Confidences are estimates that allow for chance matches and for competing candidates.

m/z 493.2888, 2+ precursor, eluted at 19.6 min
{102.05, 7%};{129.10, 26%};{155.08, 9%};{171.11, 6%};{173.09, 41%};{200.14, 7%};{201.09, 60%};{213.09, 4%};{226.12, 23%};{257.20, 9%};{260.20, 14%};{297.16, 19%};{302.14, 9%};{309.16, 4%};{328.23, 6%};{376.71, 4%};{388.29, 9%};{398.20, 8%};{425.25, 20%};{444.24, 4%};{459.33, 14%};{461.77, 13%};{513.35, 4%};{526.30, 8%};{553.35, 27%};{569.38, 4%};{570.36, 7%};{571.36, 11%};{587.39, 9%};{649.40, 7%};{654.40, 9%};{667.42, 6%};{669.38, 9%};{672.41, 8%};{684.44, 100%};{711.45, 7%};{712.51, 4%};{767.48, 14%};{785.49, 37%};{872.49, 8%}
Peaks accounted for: {"260.20": "y2 +KI", "388.29": "y3 +K", "459.33": "y4 +A", "587.39": "y5 +Q", "684.44": "y6 +P", "785.49": "y7 +T", "201.09": "b2 +AE", "302.14": "b3 +T", "570.36": "y5-NH3", "667.42": "y6-NH3", "767.48": "y7-H2O", "173.09": "a2", "200.14": "int. AK", "226.12": "int. PQ", "257.20": "int. KK", "297.16": "int. PQA", "328.23": "int. AKK", "398.20": "int. TPQA", "425.25": "int. PQAK", "553.35": "int. PQAKK", "102.05": "Imm-E"}
Candidate sequences:
* AETPQAKKI	firm, 99%
PTMs: none
Calculated monoisotopic mass: 984.5604 Da
Precursor mass error: +2.7 ppm
Cleavages seen: 6 of 8
Protein match: Nucleolar and coiled-body phosphoprotein 1 (NOLC1, Q14978)
Species: Homo sapiens
Neutral mass: 984.563 Da

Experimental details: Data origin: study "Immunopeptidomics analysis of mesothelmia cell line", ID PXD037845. Organism(s): Homo sapiens. Protease treatment was omitted before the peptides were measured. Instrument | Orbitrap Fusion.